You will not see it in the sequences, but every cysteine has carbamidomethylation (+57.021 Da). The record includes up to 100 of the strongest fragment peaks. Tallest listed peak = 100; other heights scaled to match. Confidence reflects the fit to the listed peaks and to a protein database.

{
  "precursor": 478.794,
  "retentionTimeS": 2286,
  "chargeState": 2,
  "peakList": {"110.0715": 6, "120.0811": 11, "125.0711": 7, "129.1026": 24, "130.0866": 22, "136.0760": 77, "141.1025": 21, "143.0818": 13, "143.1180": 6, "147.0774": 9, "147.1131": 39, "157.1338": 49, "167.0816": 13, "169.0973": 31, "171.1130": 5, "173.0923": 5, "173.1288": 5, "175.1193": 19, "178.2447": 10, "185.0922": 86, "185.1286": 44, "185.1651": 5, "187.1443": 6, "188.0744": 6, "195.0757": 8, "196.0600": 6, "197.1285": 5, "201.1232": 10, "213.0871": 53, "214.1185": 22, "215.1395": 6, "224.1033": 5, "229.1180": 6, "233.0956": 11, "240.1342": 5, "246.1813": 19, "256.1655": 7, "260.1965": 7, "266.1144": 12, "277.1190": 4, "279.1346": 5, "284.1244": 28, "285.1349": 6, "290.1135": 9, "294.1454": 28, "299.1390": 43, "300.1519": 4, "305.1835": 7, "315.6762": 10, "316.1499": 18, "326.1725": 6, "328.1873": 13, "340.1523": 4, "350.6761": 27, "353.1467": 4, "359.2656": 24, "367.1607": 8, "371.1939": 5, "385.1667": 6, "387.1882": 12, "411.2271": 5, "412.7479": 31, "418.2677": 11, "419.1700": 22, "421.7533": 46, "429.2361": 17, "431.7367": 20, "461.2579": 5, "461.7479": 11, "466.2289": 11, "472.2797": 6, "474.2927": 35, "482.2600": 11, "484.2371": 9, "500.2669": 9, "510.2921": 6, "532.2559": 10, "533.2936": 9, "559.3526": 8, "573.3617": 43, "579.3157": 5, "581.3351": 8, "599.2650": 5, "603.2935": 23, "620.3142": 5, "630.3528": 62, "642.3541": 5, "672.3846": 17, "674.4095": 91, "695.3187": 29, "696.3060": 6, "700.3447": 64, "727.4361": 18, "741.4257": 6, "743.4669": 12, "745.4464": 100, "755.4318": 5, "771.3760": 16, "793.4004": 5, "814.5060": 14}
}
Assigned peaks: 147.11 y1 | 260.20 y2 | 359.27 y3 | 743.47 y7 | 814.51 y8 | 143.08 b2 | 214.12 b3 | 129.10 y1-H2O | 130.09 y1-NH3 | 125.07 b2-H2O
ID: AAALAAEVIK
Match probability: 90%
Chemical formula: C43H77N11O13
Intensity explained: 10%
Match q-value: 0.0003
Neutral mass: 955.573 Da
Residues the ladder does not order: L4-E7
Looks chimeric with: DPATVDLVK (2+, m/z 479.27): 213.09 b2 | 246.18 y2 | 284.12 b3 | 474.29 y4 | 484.24 b5 | 573.36 y5 | 599.27 b6 | 674.41 y6 | 745.45 y7

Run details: This sample is of Moorella thermoacetica ATCC 39073 origin. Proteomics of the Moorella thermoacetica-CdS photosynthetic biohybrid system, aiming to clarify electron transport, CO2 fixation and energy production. The proteins underwent trypsin digestion. Instrument = Orbitrap Fusion Lumos; fragmentation = HCD.